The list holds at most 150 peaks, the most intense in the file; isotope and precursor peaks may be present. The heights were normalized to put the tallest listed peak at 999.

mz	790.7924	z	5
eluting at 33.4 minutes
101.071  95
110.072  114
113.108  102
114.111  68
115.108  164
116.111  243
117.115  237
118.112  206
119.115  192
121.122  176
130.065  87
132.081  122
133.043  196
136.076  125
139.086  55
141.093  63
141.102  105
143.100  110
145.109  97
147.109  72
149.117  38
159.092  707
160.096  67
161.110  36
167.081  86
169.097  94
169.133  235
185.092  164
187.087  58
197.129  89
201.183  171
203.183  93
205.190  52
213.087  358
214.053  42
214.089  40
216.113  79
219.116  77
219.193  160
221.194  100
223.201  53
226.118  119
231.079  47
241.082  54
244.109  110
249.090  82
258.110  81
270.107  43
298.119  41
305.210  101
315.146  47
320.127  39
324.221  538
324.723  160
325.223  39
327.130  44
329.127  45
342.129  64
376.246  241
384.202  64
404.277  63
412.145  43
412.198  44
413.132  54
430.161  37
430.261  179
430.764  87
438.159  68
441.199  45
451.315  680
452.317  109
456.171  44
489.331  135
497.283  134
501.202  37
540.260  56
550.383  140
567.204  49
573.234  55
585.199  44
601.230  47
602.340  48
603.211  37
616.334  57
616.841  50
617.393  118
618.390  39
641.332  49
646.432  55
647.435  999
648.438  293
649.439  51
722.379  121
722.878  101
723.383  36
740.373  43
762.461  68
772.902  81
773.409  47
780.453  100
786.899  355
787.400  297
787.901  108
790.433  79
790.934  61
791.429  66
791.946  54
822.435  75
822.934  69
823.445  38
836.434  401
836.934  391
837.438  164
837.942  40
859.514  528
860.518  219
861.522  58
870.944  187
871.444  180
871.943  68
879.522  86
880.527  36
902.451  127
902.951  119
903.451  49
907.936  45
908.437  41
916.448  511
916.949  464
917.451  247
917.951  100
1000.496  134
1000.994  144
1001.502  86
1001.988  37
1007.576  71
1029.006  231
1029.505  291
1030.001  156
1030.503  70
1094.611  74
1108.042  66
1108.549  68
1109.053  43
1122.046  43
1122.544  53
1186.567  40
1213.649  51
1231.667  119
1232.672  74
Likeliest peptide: (+304.21)-AIQYVQSHPDEVC(+57.02)PAGWQEGDATM(+15.99)VPDPVK(+304.21) as its M+1 isotope
Posterior probability: 0.90
Other candidates: (+304.21)-AIQYVQSHPDEVC(+57.02)PAGWQ(+0.98)EGDATM(+15.99)VPDPVK(+304.21) - 0.05
The extra dalton could be deamidation or an isotope peak.
Calculated monoisotopic mass: 3947.9283 Da; Matched intensity: 77%; Bond coverage: 20 of 29; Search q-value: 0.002; Observed mass: 3948.926 Da (M+1 peak); Residues the ladder does not order: P9-D10, P14-A15, Q18-V25
Annotated peaks, assuming the first:
101.071  imm(Q)
110.072  imm(H)
113.108  reporter ion
114.111  reporter ion
115.108  reporter ion
116.111  reporter ion
117.115  reporter ion
118.112  reporter ion
119.115  reporter ion
121.122  reporter ion
133.043  imm(C(cam))
136.076  imm(Y)
141.102  int. PA-CO
159.092  imm(W)
160.096  imm(W) iso1
169.097  int. PA
169.133  int. VP-CO
185.092  int. PD-CO
197.129  int. VP
213.087  int. PD
214.089  int. PD iso1
216.113  int. GW-CO
226.118  int. PAG
231.079  int. TM(+15.99)-H2O
244.109  int. GW
249.090  int. TM(+15.99)
258.110  int. QE
305.210  intact tag
315.146  int. WQ
320.127  int. ATM(+15.99)
324.221  y_3++
324.723  y_3++ iso1
325.223  y_3++ iso2
329.127  int. C(+57.02)PA
342.129  int. PDE
376.246  b_1
412.198  int. PAGW
430.261  y_5++
430.764  y_5++ iso1
441.199  int. PDEV
451.315  y_1
452.317  y_1 iso1
489.331  b_2
550.383  y_2
601.230  int. PDEVC(+57.02)
616.334  b_8++
617.393  b_3
647.435  y_3
648.438  y_3 iso1
649.439  y_3 iso2
722.379  b_10++
722.878  b_10++ iso1
723.383  b_10++ iso2
762.461  y_4
780.453  b_4
786.899  b_11++
787.400  b_11++ iso1
787.901  b_11++ iso2
836.434  b_12++
836.934  b_12++ iso1
837.438  b_12++ iso2
837.942  b_12++ iso3
859.514  y_5
860.518  y_5 iso1
861.522  y_5 iso2
879.522  b_5
880.527  b_5 iso1
907.936  b_13-NH3++
908.437  b_13-NH3++ iso1
916.448  b_13++
916.949  b_13++ iso1
917.451  b_13++ iso2
917.951  b_13++ iso3
1000.496  b_15++
1000.994  b_15++ iso1
1001.502  b_15++ iso2
1007.576  b_6
1029.006  b_16++
1029.505  b_16++ iso1
1030.001  b_16++ iso2
1030.503  b_16++ iso3
1094.611  b_7
1122.046  b_17++
1122.544  b_17++ iso1
1213.649  b_8-H2O
1231.667  b_8
1232.672  b_8 iso1

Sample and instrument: The sample originates from Microcystis aeruginosa. Cells ground in liquid nitrogen, TCA/acetone precipitation, SDT lysis, FASP trypsin digestion, 8-plex iTRAQ labelling, pooled, SCX fractionation into 15 fractions, C18 nanoLC-MS/MS (60 min) on Q Exactive, positive mode, top-10 HCD. Experimental condition: strain: FACHB-905; material: cells; medium: BG-11 with varied phosphorus; time: 7 days; mixed conditions: phosphorus 5.4 mg/L (2 replicates), 0.054 mg/L (3 replicates), 0 mg/L (3 replicates); fraction: SCX fraction 8. Proteolysis was carried out with trypsin. How were the spectra acquired? On Q Exactive HF, using HCD.